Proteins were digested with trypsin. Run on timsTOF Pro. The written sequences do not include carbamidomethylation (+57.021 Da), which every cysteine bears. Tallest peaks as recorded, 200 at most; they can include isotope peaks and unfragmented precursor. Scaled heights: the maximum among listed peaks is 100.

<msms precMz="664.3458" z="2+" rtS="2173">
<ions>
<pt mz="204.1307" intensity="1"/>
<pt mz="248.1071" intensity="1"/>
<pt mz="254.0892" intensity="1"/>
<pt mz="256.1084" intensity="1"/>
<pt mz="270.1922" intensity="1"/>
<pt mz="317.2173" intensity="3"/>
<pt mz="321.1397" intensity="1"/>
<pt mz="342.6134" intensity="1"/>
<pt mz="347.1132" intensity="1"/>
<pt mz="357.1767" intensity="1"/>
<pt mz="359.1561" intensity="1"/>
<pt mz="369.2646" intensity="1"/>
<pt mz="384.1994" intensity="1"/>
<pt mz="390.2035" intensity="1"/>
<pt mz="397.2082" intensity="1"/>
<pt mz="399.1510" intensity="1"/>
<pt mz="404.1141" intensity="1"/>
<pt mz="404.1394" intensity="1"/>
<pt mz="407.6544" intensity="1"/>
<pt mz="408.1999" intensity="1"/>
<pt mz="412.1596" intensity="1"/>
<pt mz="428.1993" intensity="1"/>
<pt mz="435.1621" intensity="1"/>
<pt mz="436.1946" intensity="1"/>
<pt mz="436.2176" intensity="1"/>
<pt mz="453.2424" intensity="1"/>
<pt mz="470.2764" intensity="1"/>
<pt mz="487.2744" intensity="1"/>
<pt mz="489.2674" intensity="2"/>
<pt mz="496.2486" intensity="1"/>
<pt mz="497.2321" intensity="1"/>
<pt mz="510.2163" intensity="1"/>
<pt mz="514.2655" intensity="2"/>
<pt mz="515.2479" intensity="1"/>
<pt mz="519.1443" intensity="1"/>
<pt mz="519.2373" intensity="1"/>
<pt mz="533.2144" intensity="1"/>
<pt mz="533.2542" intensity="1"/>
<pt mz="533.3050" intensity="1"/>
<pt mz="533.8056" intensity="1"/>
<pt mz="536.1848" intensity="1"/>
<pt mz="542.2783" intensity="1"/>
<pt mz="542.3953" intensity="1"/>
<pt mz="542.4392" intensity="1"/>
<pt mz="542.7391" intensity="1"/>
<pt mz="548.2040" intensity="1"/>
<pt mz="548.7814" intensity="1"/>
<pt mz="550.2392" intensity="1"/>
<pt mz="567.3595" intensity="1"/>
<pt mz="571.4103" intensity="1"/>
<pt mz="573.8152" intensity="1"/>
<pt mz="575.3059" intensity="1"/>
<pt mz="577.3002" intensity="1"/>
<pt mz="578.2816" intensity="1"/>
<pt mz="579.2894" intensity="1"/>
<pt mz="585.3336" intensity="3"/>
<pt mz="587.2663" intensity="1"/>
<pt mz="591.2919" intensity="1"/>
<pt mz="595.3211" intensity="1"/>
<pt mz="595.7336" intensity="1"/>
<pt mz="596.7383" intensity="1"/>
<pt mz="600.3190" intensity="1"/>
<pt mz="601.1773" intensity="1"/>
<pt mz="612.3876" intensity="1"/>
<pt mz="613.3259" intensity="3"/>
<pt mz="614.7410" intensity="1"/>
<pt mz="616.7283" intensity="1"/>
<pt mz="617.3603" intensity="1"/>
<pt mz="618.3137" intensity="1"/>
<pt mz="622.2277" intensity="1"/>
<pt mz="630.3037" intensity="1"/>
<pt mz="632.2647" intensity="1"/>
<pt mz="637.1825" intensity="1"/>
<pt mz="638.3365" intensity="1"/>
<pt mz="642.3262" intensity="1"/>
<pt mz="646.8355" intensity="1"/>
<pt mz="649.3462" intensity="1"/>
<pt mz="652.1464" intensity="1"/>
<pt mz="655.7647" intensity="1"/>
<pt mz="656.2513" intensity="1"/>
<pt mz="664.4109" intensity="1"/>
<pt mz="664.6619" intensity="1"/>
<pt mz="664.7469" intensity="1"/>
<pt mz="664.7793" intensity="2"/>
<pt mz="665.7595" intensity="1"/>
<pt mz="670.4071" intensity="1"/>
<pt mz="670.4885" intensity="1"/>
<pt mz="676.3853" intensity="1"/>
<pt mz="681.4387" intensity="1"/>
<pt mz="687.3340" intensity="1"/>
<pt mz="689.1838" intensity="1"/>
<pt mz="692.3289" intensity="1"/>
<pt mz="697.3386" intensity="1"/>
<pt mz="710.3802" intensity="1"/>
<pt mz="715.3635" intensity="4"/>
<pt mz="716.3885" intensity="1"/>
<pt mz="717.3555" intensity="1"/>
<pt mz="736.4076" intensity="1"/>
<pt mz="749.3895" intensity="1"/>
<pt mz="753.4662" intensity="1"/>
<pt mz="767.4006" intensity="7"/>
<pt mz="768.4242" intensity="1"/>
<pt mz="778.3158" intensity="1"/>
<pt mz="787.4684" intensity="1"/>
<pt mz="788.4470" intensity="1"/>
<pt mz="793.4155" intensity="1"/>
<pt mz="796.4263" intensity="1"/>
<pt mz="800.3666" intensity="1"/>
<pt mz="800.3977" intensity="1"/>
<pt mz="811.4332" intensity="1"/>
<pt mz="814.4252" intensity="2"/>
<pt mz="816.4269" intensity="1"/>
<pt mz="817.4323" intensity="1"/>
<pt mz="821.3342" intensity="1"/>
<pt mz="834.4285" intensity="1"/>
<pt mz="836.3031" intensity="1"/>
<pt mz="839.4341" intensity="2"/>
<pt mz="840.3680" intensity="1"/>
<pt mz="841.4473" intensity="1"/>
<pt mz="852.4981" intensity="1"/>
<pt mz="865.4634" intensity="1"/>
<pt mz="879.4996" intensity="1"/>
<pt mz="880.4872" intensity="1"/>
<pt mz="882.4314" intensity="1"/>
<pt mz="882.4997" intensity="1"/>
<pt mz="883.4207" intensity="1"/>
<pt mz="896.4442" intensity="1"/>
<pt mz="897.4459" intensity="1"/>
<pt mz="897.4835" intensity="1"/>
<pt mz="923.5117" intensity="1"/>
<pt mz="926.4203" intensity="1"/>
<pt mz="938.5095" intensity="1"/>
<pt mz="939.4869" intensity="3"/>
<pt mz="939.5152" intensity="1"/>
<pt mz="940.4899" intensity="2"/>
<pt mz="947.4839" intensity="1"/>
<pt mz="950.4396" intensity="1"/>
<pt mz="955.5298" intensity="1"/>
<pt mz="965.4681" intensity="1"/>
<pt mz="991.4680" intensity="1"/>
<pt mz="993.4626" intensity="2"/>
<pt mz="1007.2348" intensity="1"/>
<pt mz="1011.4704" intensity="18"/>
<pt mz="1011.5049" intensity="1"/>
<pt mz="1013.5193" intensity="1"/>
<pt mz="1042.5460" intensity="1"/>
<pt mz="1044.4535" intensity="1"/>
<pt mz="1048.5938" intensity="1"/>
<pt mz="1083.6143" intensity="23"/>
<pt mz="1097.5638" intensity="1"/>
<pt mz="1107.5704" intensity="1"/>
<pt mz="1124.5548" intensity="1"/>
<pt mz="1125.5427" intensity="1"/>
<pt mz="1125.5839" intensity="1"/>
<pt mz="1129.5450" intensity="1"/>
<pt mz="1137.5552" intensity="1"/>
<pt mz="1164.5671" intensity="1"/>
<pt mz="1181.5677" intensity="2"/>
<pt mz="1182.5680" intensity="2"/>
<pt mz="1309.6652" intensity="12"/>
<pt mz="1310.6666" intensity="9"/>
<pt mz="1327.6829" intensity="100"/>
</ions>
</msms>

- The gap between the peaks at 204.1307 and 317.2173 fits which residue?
  Observed difference: 113.0866. Matching residue: leucine or isoleucine (L/I). Residue mass: 113.0841.

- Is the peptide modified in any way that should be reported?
  No modification to report.

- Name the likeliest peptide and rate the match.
  EDLRVPEGDLGK
Probability correct: 99%

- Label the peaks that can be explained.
  204.1307 (y2) | 317.2173 (y3) | 399.1510 (internal PEGD) | 489.2674 (y5) | 496.2486 (b4-18) | 497.2321 (b4-17) | 514.2655 (b4) | 533.3050 (y10-18^2) | 533.8056 (y10-18^2+i) | 585.3336 (a5) | 591.2919 (b11^2) | 595.3211 (b5-18) | 613.3259 (b5) | 618.3137 (y6) | 697.3386 (y7-18) | 710.3802 (b6) | 715.3635 (y7) | 796.4263 (y8-18) | 811.4332 (a7) | 814.4252 (y8) | 839.4341 (b7) | 896.4442 (b8) | 993.4626 (b9-18) | 1011.4704 (b9) | 1083.6143 (y10) | 1124.5548 (b10) | 1164.5671 (b11-17) | 1181.5677 (b11) | 1182.5680 (b11+i) | 1327.6829 (parent)

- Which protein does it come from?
  Eukaryotic translation initiation factor 5A (LOC113042386, A0A6P6JC12, Carassius auratus), residues 111 to 122 (not unique: other genes encoding it, 3).